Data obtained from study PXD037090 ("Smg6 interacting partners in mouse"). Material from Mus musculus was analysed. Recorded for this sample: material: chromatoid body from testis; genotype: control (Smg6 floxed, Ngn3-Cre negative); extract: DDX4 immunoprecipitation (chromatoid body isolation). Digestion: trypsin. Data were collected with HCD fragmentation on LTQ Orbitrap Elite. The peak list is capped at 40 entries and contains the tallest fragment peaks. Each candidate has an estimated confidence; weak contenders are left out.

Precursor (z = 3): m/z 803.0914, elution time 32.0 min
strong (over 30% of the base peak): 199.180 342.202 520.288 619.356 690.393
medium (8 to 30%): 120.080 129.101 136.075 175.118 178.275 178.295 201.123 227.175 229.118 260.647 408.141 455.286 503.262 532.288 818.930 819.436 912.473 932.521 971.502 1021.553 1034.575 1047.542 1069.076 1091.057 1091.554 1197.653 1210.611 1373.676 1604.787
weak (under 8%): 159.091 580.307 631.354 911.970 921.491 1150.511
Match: LLDILSEHLYYDEIAVPFTR
Estimated probability: 0.99
Alternatives: none in contention
Modifications: none | Molecular formula: C113H171N25O33 | Precursor mass error: +2.2 ppm | Share of listed intensity explained: 80% | Bonds covered: 13 of 19 | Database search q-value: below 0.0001 | From protein: B-TFIID TATA-box binding protein associated factor 1 (Btaf1, E9QAE3) | Location: 753-772 | Order not shown by the fragments: L5-H8, P17-T19
Annotation: 520.288 y4; 690.393 y6; 199.180 a2; 342.202 b3; 619.356 y5; 1091.554 y18(2+) M+1; 227.175 b2; 1604.787 b13; 136.075 imm(Y); 1197.653 b10; 1091.057 y18(2+); 1034.575 b9; 1210.611 y10; 1373.676 y11; 260.647 y4(2+); 932.521 y8; 120.080 imm(F); 175.118 y1; 455.286 b4; 1047.542 y9; 201.123 int. LS; 503.262 y4-NH3; 408.141 int. YDE; 229.118 int. LD; 921.491 b8